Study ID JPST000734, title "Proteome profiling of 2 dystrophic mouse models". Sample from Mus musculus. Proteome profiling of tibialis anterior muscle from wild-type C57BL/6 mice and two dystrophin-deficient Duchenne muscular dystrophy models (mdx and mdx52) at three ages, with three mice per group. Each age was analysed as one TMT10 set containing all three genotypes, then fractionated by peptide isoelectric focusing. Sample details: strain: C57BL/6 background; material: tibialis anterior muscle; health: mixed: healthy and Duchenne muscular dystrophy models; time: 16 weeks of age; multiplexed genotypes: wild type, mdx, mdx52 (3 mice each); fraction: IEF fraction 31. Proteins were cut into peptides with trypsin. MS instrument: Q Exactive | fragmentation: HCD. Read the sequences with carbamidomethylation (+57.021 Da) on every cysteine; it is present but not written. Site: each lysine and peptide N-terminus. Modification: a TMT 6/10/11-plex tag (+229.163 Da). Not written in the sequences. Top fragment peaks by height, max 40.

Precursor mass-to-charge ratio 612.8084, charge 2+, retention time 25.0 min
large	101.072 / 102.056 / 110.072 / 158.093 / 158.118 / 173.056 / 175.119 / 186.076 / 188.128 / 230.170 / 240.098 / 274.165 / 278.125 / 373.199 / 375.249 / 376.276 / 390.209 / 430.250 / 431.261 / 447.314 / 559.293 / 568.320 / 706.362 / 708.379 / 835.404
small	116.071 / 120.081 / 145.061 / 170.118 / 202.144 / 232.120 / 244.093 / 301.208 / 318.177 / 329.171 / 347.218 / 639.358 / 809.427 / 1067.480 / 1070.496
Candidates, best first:
1. AEEFEQSR | 99%
Chemical formula: C49[13C]4H82N13[15N]O19 | Explained intensity: 34% | Bond coverage: 6 of 7 | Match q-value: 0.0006 | From protein: Stonin-1 (Ston1, Q8CDJ8) | Location: 488-495
What each peak is: 175.119 is y1, 390.209 is y3, 301.208 is b1, 430.250 is b2, 559.293 is b3, 706.362 is b4, 835.404 is b5, 158.093 is y1-NH3, 101.072 is Imm-Q, 102.056 is Imm-E, 120.081 is Imm-F, 230.170 is tag ion